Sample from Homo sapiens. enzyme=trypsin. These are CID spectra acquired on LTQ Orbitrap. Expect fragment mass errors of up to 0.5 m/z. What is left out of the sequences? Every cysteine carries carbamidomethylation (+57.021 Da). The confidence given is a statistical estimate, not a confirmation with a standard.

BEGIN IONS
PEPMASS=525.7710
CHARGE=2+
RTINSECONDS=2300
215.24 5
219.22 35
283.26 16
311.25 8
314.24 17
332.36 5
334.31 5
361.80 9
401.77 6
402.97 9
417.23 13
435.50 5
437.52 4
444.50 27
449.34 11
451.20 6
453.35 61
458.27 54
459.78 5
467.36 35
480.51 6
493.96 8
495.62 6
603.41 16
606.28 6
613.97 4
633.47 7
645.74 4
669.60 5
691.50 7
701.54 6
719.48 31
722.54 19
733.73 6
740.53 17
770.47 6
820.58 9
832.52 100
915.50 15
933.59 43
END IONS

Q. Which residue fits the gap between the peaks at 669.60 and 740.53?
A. The observed gap, 70.93, agrees with the residue mass of alanine (A), 71.04.

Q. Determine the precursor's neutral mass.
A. Mass (neutral) 1049.527 Da, computed as (m/z − 1.00728) × 2.

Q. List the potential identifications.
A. YFAHSILTV
Probability: 0.99

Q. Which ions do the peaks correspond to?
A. 219.22 (y2 +TV), 332.36 (y3 +L), 669.60 (y6 +HSI), 740.53 (y7 +A), 444.50 (y8++ +F), 311.25 (b2 +YF), 606.28 (b5 +AHS), 719.48 (b6 +I), 832.52 (b7 +L), 933.59 (b8 +T), 467.36 (b8++), 314.24 (y3-H2O), 722.54 (y7-H2O), 361.80 (y7-H2O++), 701.54 (b6-H2O), 915.50 (b8-H2O), 283.26 (a2), 691.50 (a6)

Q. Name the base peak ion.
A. m/z 832.52 is b7: the first 7 residues (YFAHSIL), charge 1+.

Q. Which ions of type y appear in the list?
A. y2, y3, y6, y7 and y8.